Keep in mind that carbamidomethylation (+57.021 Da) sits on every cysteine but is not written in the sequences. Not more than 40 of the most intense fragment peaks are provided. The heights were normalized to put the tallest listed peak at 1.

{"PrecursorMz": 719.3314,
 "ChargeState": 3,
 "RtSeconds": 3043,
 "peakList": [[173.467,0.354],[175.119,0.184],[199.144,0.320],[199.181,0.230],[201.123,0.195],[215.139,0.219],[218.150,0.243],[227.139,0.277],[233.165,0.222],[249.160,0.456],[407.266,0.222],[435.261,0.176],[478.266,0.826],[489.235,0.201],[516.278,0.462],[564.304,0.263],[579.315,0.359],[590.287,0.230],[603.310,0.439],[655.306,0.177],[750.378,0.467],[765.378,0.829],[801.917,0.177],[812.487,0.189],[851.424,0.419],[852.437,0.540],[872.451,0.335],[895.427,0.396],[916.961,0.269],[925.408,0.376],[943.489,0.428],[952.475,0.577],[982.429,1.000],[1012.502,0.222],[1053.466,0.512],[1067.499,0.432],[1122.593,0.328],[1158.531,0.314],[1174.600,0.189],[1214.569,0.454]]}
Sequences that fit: {"QPLLEFSGACAGCGETPYAK": "90%"}
Modified residues: only the fixed ones; Formula: C93H142N24O31S2; Calculated monoisotopic mass: 2154.9714 Da; Precursor error: +0.4 ppm; Intensity explained: 38%; Backbone bonds with an ion: 9 of 19; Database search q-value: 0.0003; Observed mass: 2154.972 Da; Residues the ladder does not order: Q1-G8, G14-E15, P17-Y18, A19-K20
Fragment matches:
201.123  y(2)-NH3
218.150  y(2)
435.261  b(4)-NH3
478.266  y(4)
564.304  b(5)-NH3
579.315  y(5)
765.378  y(7)
872.451  b(8)
925.408  y(8)
943.489  b(9)
982.429  y(9)
1053.466  y(10)

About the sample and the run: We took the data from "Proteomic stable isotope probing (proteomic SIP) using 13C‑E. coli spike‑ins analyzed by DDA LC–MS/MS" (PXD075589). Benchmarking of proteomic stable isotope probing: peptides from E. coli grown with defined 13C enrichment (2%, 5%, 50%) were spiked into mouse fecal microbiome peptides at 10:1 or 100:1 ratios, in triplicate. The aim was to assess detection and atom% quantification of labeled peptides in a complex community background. The sample: organism: mouse gut microbiome with Escherichia coli spike-in; material: feces peptides spiked with E. coli peptides; treatment: 13C-labeled E. coli peptide spike-in; dose: 2 atom% 13C. For digestion, trypsin was used. Instrument: Orbitrap Fusion, HCD.